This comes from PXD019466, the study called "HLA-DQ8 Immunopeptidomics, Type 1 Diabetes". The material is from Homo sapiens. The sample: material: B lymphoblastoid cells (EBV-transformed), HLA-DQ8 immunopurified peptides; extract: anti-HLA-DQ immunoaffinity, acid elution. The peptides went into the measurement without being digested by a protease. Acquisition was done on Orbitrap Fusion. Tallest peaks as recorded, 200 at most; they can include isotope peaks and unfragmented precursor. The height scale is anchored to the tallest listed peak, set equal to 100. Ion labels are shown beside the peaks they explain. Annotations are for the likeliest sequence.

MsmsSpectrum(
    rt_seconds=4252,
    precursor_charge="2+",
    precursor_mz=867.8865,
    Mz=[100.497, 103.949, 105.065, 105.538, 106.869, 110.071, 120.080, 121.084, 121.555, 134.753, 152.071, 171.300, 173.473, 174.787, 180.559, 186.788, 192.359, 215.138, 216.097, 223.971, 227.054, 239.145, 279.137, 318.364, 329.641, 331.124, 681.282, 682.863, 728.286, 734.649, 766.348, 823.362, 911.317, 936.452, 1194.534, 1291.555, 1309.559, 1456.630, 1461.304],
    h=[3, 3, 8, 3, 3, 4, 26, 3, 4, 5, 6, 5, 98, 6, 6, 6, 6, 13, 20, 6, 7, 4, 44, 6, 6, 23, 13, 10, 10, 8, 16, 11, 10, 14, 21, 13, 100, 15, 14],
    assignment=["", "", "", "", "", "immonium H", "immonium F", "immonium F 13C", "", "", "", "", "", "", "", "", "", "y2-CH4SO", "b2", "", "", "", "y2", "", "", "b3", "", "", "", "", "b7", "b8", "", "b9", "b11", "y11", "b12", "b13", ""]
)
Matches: {"SQDLGQHGLEEDFM[Oxidation]L": "99%"}
Mods: oxidation on M14 | Chemical formula: C73H111N19O28S | Matched intensity: 56% | Protein: Serglycin (SRGN, P10124) | Residues: 144-158 | Taxon: Homo sapiens